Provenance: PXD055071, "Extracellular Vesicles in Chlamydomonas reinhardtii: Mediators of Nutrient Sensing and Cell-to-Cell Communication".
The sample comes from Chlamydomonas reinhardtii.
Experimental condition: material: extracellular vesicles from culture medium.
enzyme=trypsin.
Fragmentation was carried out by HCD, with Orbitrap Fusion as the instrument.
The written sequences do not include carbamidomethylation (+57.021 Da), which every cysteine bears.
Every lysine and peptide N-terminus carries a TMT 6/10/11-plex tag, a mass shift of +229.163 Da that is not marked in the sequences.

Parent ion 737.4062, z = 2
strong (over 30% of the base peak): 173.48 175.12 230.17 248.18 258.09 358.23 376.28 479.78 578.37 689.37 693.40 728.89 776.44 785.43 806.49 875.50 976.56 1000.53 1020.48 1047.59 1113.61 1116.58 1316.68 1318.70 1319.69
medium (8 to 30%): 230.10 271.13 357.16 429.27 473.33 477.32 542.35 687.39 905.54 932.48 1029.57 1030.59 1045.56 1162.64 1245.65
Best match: QALQDSQLWR - firm
Mods: only the fixed ones
Molecular formula: C62[13C]4H105N18[15N]O19
Theoretical neutral mass: 1472.7939 Da
Mass error: +2.7 ppm
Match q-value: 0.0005
From protein: Peptidase C1A papain C-terminal domain-containing protein (CHLRE_17g697300v5, A0A2K3CNP0)
Protein positions: 1105-1114
Protein's organism: Chlamydomonas reinhardtii
Measured neutral mass: 1472.798 Da
Peak identities:
  230.17 cleaved tag
  689.37 y5
  785.43 b5
  1116.58 y9
  175.12 y1
  1000.53 b7
  358.23 b1
  728.89 prec-17^2+
  1113.61 b8
  429.27 b2
  1045.56 y8
  542.35 b3